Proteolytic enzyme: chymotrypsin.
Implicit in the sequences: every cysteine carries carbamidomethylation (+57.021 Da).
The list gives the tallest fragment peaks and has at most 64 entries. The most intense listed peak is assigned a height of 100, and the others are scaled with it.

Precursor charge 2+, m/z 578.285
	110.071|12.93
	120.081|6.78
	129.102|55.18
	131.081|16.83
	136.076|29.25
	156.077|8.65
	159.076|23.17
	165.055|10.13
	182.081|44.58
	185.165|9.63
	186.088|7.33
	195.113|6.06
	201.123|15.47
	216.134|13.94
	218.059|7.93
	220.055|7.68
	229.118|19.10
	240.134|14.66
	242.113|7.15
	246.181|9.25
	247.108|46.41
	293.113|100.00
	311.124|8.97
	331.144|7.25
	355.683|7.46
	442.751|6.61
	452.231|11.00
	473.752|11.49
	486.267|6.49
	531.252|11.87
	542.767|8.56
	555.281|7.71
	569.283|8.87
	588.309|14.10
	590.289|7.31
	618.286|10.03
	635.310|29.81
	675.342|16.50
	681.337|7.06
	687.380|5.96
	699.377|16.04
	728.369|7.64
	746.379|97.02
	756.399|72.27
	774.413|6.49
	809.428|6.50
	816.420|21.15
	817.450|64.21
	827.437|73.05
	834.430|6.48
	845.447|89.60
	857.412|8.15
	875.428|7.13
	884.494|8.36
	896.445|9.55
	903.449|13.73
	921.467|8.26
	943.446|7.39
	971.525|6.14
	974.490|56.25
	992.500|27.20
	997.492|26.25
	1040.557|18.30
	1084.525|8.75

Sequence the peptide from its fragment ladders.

The precursor at m/z 578.285, charge 2+, has a neutral mass of 1154.555 Da.

Series: y; read from: C-terminus; start: water plus a proton (19.018):
y1 182.081: +163.063 = Y
y2 311.124: +129.043 = E
y? 896.445: +585.321 = a gap (residues unknown)
y? 997.492: +101.047 = T
y? 1084.525: +87.033 = S
Last y ion to whole peptide (MH+): 71.04 = A

In the b series, reading runs from the N-terminus and begins at a proton (1.007):
b2 159.076: +158.069 = tentatively A + S, or G + T, order unknown
b? 531.252: +372.176 = possibly W + W
b? 618.286: +87.034 = S
b? 746.379: +128.093 = K
b? 845.447: +99.068 = V
b? 974.490: +129.043 = E
Final b -> MH+ less water: 163.06 = Y

Across the two ladders, b 531.252 to the complement of y 896.445: 271.13 = tentatively D + R, order unknown

Partial sequence: AST<gap 271.13>SKVEY.

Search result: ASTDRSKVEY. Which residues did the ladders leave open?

DR accounts for the 271.13 gap (calc. 271.128).
Its calculated mass is 1154.557 Da, and the precursor gives 1154.555.

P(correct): 0.99
Assigned peaks:
| m/z | ion |
|---|---|
| 131.08 | a2 |
| 136.08 | immonium Y |
| 159.08 | b2 |
| 182.08 | y1 |
| 201.12 | int. VE-CO |
| 216.13 | int. SK |
| 229.12 | int. VE |
| 242.11 | b3-H2O |
| 293.11 | y2-H2O |
| 311.12 | y2 |
| 531.25 | b5 |
| 542.77 | y9 2+ |
| 569.28 | parent-H2O 2+ |
| 590.29 | a6 |
| 618.29 | b6 |
| 728.37 | b7-H2O |
| 746.38 | b7 |
| 817.45 | a8 |
| 827.44 | b8-H2O |
| 845.45 | b8 |
| 896.45 | y7 |
| 974.49 | b9 |
| 997.49 | y8 |
| 1084.53 | y9 |